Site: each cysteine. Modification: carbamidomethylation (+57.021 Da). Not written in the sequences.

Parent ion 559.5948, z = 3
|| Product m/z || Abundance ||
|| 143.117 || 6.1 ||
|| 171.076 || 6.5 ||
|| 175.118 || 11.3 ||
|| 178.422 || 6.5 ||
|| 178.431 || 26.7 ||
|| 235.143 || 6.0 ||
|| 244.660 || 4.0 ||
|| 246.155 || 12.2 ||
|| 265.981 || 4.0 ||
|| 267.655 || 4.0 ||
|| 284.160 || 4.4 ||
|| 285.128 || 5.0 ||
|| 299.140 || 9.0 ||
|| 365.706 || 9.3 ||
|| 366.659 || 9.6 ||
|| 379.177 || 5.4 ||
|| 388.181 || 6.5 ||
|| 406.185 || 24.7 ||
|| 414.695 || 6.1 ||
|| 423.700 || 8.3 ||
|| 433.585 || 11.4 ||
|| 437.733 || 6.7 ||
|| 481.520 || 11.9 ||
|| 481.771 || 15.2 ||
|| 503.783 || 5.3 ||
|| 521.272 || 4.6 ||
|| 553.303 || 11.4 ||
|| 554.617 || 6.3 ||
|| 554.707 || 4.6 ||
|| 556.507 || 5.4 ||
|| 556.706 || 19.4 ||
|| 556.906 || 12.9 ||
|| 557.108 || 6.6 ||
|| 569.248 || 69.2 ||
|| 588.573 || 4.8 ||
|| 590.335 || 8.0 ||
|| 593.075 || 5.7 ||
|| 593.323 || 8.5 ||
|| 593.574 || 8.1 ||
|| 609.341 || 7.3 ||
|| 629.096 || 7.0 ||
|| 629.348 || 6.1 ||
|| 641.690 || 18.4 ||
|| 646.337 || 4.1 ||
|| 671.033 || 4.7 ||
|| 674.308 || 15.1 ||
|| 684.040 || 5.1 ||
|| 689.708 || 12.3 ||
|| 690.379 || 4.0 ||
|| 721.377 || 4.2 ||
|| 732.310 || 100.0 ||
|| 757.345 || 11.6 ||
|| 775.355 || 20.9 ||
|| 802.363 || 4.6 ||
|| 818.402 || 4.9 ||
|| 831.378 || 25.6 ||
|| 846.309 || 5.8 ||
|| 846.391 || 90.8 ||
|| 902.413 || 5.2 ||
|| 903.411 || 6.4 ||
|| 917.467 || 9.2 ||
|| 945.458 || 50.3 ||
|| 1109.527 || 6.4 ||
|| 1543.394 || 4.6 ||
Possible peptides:
1. SLRSDDTAVYYCAR 99%
Mods: only the fixed ones | Calculated mass: 1675.7624 Da | Cleavages seen: 8 of 13 | Protein's organism: Homo sapiens | Precursor neutral mass: 1675.763 Da
What each peak is: 175.118 -> y1; 246.155 -> y2; 285.128 -> y4(2+); 366.659 -> y5(2+); 379.177 -> b7-H2O(2+); 388.181 -> b7(2+); 406.185 -> y3; 414.695 -> b8-H2O(2+); 423.700 -> b8(2+); 569.248 -> y4; 674.308 -> b6; 732.310 -> y5; 757.345 -> b7-H2O; 775.355 -> b7; 818.402 -> a8; 831.378 -> y6; 846.391 -> b8; 902.413 -> y7; 917.467 -> a9; 945.458 -> b9

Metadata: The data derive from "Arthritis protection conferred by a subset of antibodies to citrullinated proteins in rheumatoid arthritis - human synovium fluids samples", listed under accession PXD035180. The sample was sourced from Homo sapiens. Experimental condition: material: synovial fluid, immunoprecipitated; clinical group: rheumatoid arthritis. Protease used: trypsin. Fragment spectra were generated by HCD and measured on Orbitrap Fusion Lumos.